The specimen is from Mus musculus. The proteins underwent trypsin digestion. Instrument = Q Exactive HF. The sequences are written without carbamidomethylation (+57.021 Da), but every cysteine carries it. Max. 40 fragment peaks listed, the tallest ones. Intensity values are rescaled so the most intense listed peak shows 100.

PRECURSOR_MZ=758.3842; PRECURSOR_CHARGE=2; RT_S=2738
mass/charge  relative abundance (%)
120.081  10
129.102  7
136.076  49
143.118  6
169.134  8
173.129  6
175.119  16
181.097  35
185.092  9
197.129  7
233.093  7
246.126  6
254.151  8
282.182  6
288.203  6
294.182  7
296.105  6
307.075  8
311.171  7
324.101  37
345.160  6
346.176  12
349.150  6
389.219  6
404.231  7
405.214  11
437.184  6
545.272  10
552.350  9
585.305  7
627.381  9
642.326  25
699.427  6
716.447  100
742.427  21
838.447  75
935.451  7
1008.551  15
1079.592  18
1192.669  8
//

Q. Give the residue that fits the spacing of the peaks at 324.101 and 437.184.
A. The gap equals 113.083 and corresponds to leucine or isoleucine (L/I), which has a residue mass of 113.084.

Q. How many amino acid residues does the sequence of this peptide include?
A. Its length is 13 residues.

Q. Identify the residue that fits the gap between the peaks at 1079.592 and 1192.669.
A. The separation is 113.077, consistent with leucine or isoleucine (L/I) at residue mass 113.084.

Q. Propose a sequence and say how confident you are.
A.
- YCLAGLPVGYQFK, near certain

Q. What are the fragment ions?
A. 294.182 = y2, 585.305 = y4, 642.326 = y5, 838.447 = y7, 1008.551 = y9, 1079.592 = y10, 1192.669 = y11, 324.101 = b2, 437.184 = b3, 129.102 = y1-H2O, 404.231 = y3-H2O, 405.214 = y3-NH3, 296.105 = a2, 169.134 = internal-PV-CO, 197.129 = internal-PV, 254.151 = internal-PVG, 345.160 = internal-CLA, 349.150 = internal-GYQ, 545.272 = internal-PVGYQ, 120.081 = F immonium, 136.076 = Y immonium

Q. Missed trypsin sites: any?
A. Missed cleavages: none.

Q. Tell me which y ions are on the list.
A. y2, y4, y5, y7, y9, y10 and y11.